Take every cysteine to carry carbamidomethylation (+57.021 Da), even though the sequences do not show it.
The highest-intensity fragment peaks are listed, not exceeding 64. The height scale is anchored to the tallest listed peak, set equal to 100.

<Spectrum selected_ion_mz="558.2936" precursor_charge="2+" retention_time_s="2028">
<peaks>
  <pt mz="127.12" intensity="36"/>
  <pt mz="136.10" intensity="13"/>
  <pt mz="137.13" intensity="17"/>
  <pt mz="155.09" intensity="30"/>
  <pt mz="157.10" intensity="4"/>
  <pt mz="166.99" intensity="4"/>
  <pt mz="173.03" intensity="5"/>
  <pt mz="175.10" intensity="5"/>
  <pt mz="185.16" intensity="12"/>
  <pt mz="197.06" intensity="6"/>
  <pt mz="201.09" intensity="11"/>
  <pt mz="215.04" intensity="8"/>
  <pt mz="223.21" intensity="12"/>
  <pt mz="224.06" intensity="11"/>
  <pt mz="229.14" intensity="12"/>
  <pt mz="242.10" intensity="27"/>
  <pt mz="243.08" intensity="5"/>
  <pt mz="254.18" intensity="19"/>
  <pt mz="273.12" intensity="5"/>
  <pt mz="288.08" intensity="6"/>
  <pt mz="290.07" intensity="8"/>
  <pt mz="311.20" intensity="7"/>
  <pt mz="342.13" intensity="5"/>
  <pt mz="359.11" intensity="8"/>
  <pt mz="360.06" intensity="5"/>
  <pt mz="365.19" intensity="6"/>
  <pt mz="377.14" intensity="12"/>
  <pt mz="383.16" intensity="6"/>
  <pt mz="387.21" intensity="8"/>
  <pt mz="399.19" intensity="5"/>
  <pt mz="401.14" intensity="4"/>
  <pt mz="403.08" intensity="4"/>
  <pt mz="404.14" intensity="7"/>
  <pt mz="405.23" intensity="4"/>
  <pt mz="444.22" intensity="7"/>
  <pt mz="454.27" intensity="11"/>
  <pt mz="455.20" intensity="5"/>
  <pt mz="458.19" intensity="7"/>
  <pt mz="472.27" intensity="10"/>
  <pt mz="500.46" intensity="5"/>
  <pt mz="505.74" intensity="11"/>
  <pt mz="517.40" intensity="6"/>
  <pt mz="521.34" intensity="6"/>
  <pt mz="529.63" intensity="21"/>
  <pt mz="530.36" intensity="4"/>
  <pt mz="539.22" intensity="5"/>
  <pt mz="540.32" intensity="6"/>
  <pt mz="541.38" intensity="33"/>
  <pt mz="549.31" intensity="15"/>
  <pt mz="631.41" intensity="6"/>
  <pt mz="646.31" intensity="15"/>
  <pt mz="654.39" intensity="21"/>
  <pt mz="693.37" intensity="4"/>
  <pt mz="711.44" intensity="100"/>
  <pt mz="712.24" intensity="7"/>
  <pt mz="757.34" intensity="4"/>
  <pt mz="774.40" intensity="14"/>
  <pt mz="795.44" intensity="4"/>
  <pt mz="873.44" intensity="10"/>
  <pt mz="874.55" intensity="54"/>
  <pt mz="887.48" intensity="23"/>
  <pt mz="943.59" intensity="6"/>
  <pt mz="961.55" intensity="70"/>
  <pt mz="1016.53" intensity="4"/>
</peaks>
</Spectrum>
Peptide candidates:
- GPSYGLSAEVK[Label:13C(6)15N(2)], probability 99%
Modifications: a heavy SILAC label on K11
Chemical formula: C43[13C]6H78N10[15N]2O17
Precursor mass error: -2.1 ppm
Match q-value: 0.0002
Neutral mass: 1114.573 Da
Matched peaks: 254.18 -> y2 | 383.16 -> y3 | 454.27 -> y4 | 541.38 -> y5 | 654.39 -> y6 | 711.44 -> y7 | 874.55 -> y8 | 961.55 -> y9 | 242.10 -> b3 | 405.23 -> b4 | 365.19 -> y3-H2O | 693.37 -> y7-H2O | 472.27 -> y9-H2O++ | 387.21 -> b4-H2O | 444.22 -> b5-H2O | 127.12 -> a2 | 377.14 -> a4 | 137.13 -> y1-H2O or b2-H2O | 155.09 -> y1 or b2 | 549.31 -> prec-H2O++ | 136.10 -> Y immonium

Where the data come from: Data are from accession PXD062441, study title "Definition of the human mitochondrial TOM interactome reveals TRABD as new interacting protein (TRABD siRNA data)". Sampled organism(s): Homo sapiens. Conditions of this sample: strain: HEK293 Flp-In T-REx; material: whole cell lysate; medium: SILAC DMEM high glucose with 10% dialyzed FBS; time: 72 h after siRNA transfection; silac mix: TRABD siRNA versus non-targeting siRNA. Digest: trypsin. Acquisition: HCD on Orbitrap Ascend. MS2 resolution: low (0.5 m/z tolerance).